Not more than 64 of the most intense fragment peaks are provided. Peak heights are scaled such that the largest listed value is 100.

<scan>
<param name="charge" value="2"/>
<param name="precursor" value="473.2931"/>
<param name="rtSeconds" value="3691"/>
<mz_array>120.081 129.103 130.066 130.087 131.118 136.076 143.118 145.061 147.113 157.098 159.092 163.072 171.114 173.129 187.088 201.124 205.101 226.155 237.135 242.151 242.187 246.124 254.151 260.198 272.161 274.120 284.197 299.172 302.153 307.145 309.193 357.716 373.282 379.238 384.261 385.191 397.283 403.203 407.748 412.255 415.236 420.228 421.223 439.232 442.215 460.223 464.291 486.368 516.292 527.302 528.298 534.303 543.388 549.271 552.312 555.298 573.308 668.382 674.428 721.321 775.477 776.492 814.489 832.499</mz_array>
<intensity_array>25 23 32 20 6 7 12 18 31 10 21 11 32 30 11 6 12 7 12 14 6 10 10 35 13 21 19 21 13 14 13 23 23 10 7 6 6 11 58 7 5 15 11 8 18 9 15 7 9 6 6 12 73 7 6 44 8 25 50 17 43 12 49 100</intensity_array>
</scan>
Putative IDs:
1. LGTMGLILK - very high, 99%
Monoisotopic mass: 944.5729 Da
Precursor mass error: -1.3 ppm
Bonds covered: 8 of 8
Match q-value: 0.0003
Stretches of unproven order: none
Marked peaks: 147.113 -> y1; 260.198 -> y2; 373.282 -> y3; 486.368 -> y4; 543.388 -> y5; 674.428 -> y6; 775.477 -> y7; 832.499 -> y8; 171.114 -> b2; 272.161 -> b3; 403.203 -> b4; 460.223 -> b5; 573.308 -> b6; 129.103 -> y1-H2O; 130.087 -> y1-NH3; 242.187 -> y2-H2O; 379.238 -> y7-H2O^2+; 814.489 -> y8-H2O; 407.748 -> y8-H2O^2+; 254.151 -> b3-H2O; 385.191 -> b4-H2O; 442.215 -> b5-H2O; 555.298 -> b6-H2O; 668.382 -> b7-H2O; 143.118 -> a2; 464.291 -> p-H2O^2+; 284.197 -> int. GLI; 302.153 -> int. MGL; 397.283 -> int. GLIL; 415.236 -> int. MGLI

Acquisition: The proteins underwent trypsin digestion. Note that the data were acquired on Q Exactive with HCD fragmentation.